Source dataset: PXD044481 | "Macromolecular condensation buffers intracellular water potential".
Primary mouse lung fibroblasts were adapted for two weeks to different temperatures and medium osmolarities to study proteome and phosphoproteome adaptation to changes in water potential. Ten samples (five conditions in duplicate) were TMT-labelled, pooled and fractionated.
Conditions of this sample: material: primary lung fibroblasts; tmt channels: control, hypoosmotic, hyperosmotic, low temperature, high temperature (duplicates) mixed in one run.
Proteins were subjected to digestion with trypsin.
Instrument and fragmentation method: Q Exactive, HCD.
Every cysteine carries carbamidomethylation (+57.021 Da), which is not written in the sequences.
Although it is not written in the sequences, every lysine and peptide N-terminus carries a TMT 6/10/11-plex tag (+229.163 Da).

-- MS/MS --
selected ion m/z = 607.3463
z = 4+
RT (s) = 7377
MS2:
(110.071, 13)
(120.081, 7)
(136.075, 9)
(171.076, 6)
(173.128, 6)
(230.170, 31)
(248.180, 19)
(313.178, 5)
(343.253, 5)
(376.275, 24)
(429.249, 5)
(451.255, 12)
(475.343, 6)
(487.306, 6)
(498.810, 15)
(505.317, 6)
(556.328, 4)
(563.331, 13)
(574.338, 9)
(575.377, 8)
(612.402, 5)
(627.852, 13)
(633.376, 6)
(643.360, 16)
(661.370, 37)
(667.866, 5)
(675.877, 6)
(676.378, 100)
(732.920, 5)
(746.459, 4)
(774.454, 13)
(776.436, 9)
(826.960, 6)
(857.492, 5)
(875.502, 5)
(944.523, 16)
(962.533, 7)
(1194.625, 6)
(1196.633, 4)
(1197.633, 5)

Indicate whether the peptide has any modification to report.
No reportable modification.

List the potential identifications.
#1 LGSSSLTSIPEEVREHVK [secure, 99%]

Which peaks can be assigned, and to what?
immonium H = 110.071; intact tag = 230.170; b1 = 343.253; y1 = 376.275; y9³⁺ = 451.255; y2 = 475.343; b3 = 487.306; y6²⁺ = 498.810; b4-H2O = 556.328; y7²⁺ = 563.331; b4 = 574.338; y3 = 612.402; y8²⁺ = 627.852; a5 = 633.376; b5-H2O = 643.360; b5 = 661.370; y9-NH3²⁺ = 667.866; y9²⁺ = 676.378; y10²⁺ = 732.920; a6 = 746.459; b6 = 774.454; y11²⁺ = 776.436; y12²⁺ = 826.960; b7-H2O = 857.492; b7 = 875.502; b8-H2O = 944.523; b8 = 962.533

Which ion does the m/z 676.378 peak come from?
The ion at m/z 676.378 is y9²⁺, corresponding to the last 9 residues (PEEVREHVK), charge 2+.

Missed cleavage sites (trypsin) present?
Missed sites: 1, after R14.